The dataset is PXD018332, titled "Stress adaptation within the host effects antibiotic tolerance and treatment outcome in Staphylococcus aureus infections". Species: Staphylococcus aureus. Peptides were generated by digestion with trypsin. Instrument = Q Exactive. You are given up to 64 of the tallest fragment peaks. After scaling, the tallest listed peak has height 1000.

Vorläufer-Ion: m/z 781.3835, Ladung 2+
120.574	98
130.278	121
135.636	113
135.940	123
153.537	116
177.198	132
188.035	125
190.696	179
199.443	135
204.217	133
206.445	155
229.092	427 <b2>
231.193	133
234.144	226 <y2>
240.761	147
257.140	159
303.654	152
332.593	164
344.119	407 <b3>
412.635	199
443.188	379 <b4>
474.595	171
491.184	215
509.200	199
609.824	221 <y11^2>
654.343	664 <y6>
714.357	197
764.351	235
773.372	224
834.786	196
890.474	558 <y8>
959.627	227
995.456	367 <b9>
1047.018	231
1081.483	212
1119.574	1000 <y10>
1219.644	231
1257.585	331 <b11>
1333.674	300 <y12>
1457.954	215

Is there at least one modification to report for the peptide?
No modifications to list.

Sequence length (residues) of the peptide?
Residue count: 14.

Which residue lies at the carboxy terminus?
Lysine, K.

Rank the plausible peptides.
NNDVTQHVSYVASK (prob. 0.99)

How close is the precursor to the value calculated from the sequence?
By calculation the m/z is 781.3839, which means an error of -0.5 ppm.